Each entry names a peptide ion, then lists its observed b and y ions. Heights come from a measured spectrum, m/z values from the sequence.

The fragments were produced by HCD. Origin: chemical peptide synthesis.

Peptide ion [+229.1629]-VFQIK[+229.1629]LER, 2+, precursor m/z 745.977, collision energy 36
'175.119' '100' y1+
'304.162' '5' y2+
'329.239' '80' b1+
'417.246' '10' y3+
'476.307' '21' b2+
'537.857' '21' b5++
'581.861' '10' y7++
'594.399' '11' b6++
'604.366' '34' b3+
'658.921' '32' b7++
'717.450' '22' b4+
'774.503' '12' y4+
'887.588' '16' y5+
'1015.646' '23' y6+
'1074.708' '16' b5+
'1162.715' '98' y7+
'1187.792' '10' b6+
'1316.834' '60' b7+

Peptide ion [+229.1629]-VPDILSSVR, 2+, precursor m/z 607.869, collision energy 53
'175.119' '100' y1+
'274.187' '14' y2+
'329.239' '81' b1+
'361.219' '10' y3+
'426.291' '1' b2+
'448.251' '10' y4+
'541.318' '88' b3+
'561.336' '6' y5+
'654.402' '15' b4+
'674.420' '24' y6+
'767.486' '2' b5+
'789.446' '3' y7+
'886.499' '5' y8+

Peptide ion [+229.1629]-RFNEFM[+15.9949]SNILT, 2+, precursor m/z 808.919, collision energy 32
'120.066' '2' y1+
'233.150' '9' y2+
'386.271' '2' b1+
'462.250' '2' b5++
'535.768' '5' b6++
'579.284' '5' b7++
'636.306' '100' b8++
'692.848' '72' b9++
'749.390' '34' b10++
'776.425' '7' b4+
'923.494' '2' b5+
'1070.529' '1' b6+
'1271.604' '5' b8+
'1384.688' '2' b9+

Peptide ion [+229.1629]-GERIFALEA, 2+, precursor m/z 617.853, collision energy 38
'219.098' '7' y2+
'332.182' '7' y3+
'343.213' '6' b4++
'416.234' '10' b2+
'416.748' '19' b5++
'452.266' '49' b6++
'508.808' '51' b7++
'572.335' '5' b3+
'573.329' '100' b8++
'685.419' '1' b4+
'819.472' '6' y7+
'832.488' '4' b5+
'903.525' '11' b6+
'948.515' '2' y8+
'1016.609' '6' b7+

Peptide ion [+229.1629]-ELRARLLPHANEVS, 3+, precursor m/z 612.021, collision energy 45
'106.050' '26' y1+
'314.703' '13' b3++
'359.213' '90' b1+
'428.272' '61' b5++
'472.297' '13' b2+
'484.814' '35' b6++
'541.356' '52' b7++
'589.882' '100' b8++
'628.398' '13' b3+
'658.412' '77' b9++
'693.930' '16' b10++
'750.952' '29' b11++

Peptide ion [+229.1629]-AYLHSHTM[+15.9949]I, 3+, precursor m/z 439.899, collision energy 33
'132.102' '18' y1+
'279.137' '11' y2+
'301.207' '25' b1+
'357.710' '21' b4++
'371.171' '3' y6++
'380.185' '6' y3+
'401.226' '21' b5++
'464.271' '100' b2+
'469.756' '72' b6++
'517.244' '2' y4+
'520.280' '46' b7++
'577.355' '89' b3+
'593.797' '17' b8++
'604.276' '7' y5+
'714.414' '28' b4+
'741.335' '3' y6+
'801.446' '26' b5+

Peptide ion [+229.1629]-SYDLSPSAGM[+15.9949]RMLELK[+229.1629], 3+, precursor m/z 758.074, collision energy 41
'317.202' '25' b1+
'376.276' '53' y1+
'480.266' '10' b2+
'489.360' '34' y2+
'509.818' '7' y6++
'595.292' '100' b3+
'618.402' '21' y3+
'708.377' '32' b4+
'731.486' '17' y4+
'795.409' '48' b5+
'839.465' '2' y13++
'862.527' '12' y5+
'979.493' '9' b7+
'1050.531' '9' b8+
'1107.552' '7' b9+
'1896.940' '4' b15+